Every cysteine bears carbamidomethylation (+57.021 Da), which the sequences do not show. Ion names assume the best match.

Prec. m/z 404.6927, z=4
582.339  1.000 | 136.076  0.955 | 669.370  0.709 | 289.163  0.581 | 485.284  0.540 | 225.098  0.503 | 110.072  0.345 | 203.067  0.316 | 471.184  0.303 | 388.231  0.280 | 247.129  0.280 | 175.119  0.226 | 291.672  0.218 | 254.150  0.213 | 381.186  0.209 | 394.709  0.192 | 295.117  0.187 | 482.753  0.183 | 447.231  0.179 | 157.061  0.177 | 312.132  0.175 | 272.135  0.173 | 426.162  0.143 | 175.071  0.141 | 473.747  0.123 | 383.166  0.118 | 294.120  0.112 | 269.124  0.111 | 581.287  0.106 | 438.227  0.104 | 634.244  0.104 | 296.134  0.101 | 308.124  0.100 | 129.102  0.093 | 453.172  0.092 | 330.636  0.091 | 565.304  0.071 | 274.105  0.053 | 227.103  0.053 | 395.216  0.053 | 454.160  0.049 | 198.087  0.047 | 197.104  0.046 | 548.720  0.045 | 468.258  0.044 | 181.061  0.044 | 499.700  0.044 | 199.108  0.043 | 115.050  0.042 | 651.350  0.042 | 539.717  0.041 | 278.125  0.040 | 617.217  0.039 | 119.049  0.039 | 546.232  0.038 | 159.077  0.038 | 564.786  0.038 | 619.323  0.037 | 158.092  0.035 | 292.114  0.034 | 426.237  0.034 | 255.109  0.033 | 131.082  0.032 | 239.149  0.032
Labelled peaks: 110.07 -> Imm-H; 131.08 -> int AS-CO; 136.08 -> Imm-Y; 158.09 -> y1-NH3; 159.08 -> int AS; 175.07 -> a2; 175.12 -> y1; 197.10 -> int SH-CO; 203.07 -> b2; 225.10 -> int SH; 272.14 -> y2-NH3; 274.11 -> b3; 278.13 -> int ASH-H2O; 289.16 -> y2; 291.67 -> y5(2+); 294.12 -> int SHS-H2O; 296.13 -> int ASH; 312.13 -> int SHS; 383.17 -> int ASHS; 388.23 -> y3; 394.71 -> y7-H2O(2+); 438.23 -> y8-H2O(2+); 447.23 -> y8(2+); 468.26 -> y4-NH3; 471.18 -> b5-H2O; 473.75 -> y9-H2O(2+); 482.75 -> y9(2+); 485.28 -> y4; 582.34 -> y5; 634.24 -> b6-H2O; 669.37 -> y6
Candidates, best first:
- SDATNYASHSPPVNR (0.99)
PTMs: none; Calculated mass: 1614.7386 Da; Precursor mass error: +1.9 ppm; Intensity explained: 75%; Bond coverage: 10 of 14; Observed mass: 1614.742 Da; Stretches of unproven order: S1-D2, T4-Y6, S8-H9

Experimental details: The specimen is from Homo sapiens. The proteins had been digested by trypsin. The spectra were recorded with HCD fragmentation.